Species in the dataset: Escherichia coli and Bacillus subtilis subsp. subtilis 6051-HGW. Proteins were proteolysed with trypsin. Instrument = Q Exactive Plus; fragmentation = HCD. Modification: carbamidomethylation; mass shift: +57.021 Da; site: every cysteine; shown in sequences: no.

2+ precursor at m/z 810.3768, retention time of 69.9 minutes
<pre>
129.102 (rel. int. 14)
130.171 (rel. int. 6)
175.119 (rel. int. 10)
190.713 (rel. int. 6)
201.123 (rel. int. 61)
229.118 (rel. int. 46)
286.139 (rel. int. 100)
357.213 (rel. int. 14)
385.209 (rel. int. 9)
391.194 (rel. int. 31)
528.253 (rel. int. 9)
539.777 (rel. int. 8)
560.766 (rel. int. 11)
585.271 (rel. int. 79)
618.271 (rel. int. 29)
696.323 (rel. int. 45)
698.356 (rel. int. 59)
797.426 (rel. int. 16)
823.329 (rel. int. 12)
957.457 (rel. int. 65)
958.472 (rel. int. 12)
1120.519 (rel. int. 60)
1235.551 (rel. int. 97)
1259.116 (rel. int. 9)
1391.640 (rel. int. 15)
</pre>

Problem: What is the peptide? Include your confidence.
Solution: DLGVDYCVIGHSER (high, 99%)

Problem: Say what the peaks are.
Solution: 286.14 (b3+) | 1235.55 (y10+) | 585.27 (y5+) | 957.46 (y8+) | 201.12 (a2+) | 1120.52 (y9+) | 698.36 (y6+) | 229.12 (b2+) | 696.32 (y12++) | 391.19 (y3+) | 618.27 (y10++) | 797.43 (y7+) | 1391.64 (y12+) | 357.21 (a4+) | 823.33 (b7+) | 560.77 (y9++) | 175.12 (y1+) | 528.25 (y4+) | 385.21 (b4+)

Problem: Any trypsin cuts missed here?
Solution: No.

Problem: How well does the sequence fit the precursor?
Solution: Expected m/z 810.3778; deviation -1.2 ppm.

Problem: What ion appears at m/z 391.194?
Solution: For m/z 391.194, the assignment is y3+: the last 3 residues (SER), charge 1+.

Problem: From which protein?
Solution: Triosephosphate isomerase (tpiA, P27876, Bacillus subtilis), residues 85 to 98.